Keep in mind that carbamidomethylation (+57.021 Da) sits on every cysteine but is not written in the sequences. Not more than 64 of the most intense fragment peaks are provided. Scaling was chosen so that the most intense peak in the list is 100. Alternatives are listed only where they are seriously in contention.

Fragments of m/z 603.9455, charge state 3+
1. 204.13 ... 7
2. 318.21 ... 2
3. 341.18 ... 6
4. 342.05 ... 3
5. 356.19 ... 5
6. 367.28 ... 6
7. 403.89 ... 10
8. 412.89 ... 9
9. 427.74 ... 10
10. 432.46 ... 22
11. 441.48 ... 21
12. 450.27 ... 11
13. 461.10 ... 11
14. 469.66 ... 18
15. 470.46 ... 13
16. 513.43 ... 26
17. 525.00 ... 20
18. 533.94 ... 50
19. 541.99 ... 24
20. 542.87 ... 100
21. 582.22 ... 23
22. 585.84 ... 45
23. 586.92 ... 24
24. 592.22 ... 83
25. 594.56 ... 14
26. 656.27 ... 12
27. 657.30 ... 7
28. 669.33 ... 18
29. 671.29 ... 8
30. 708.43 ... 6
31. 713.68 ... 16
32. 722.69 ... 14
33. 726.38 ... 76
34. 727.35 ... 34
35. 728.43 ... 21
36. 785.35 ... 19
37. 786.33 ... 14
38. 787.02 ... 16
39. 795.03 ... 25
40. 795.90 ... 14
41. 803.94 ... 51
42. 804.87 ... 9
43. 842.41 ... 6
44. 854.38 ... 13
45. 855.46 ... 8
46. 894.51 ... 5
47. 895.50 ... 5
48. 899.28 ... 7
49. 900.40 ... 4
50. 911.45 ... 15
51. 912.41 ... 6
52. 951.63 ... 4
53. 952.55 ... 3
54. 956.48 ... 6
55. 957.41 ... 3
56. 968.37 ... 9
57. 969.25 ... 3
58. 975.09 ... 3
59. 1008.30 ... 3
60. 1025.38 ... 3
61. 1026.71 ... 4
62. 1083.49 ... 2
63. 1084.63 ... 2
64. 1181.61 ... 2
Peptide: SYDFIMPNSSVHNNGK
Conf.: 90%
PTMs: none; Mass error: -0.3 ppm; Bond coverage: 7 of 15; Residues the ladder does not order: S1-D3, I5-P7, S9-H12, G15-K16
Ions assigned: 204.13 y2, 318.21 y3, 412.89 y8-H2O++, 432.46 y4, 513.43 b4, 722.69 y13++, 795.03 b14-H2O++, 803.94 b14++, 842.41 y8, 854.38 b7, 855.46 b7 M+1, 956.48 y9, 957.41 y9 M+1, 968.37 b8, 969.25 b8 M+1

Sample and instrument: Organism(s): Homo sapiens. Sample details: strain: MCF-7; material: cells; extract: immunoprecipitate, in-gel trypsin digest. For digestion, trypsin was used. The fragment scans are low resolution (about ±0.5 m/z).